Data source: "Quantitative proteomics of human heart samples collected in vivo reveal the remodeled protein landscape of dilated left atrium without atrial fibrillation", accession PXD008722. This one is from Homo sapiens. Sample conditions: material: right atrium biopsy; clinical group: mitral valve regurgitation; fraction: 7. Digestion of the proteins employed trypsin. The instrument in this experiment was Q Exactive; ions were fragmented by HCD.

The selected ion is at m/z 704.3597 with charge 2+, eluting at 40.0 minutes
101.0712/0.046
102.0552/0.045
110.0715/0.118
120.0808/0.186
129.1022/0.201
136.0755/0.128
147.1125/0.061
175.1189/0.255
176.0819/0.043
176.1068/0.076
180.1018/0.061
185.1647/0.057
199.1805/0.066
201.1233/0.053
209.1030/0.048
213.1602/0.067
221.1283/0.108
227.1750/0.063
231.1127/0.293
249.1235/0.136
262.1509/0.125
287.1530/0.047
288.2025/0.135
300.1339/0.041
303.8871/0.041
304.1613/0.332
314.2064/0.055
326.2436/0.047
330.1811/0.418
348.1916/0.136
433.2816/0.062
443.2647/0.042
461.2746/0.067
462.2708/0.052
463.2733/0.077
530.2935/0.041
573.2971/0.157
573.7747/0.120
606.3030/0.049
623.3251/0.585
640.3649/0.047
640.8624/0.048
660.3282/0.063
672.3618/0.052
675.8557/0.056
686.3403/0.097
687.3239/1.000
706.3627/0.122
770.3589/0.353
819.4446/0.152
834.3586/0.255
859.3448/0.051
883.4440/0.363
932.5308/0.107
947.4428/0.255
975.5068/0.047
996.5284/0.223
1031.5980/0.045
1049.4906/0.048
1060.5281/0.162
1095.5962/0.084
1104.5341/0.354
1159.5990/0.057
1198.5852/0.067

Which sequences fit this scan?
FTVLLM[Oxidation]PNGPM[Oxidation]R [0.99]

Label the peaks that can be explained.
y1 = 175.1189, y6 = 687.3239, y7 = 834.3586, y8 = 947.4428, y9 = 1060.5281, y10 = 1159.5990, b2 = 249.1235, b3 = 348.1916, b4 = 461.2746, y6-CH4SO = 623.3251, y7-CH4SO = 770.3589, y8-CH4SO = 883.4440, y9-CH4SO = 996.5284, y10-CH4SO = 1095.5962, b2-H2O = 231.1127, b3-H2O = 330.1811, b4-H2O = 443.2647, a2 = 221.1283, a4 = 433.2816, p-CH4SO++ = 672.3618, internal-TVL = 314.2064, internal-VLL = 326.2436, imm(F) = 120.0808

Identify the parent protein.
Proliferation-associated protein 2G4 (PA2G4, Q9UQ80), residues 321 to 332.

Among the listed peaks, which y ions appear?
y1, y6, y7, y8, y9 and y10.

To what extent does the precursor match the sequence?
The calculated m/z comes out at 704.3598, for an error of -0.1 ppm.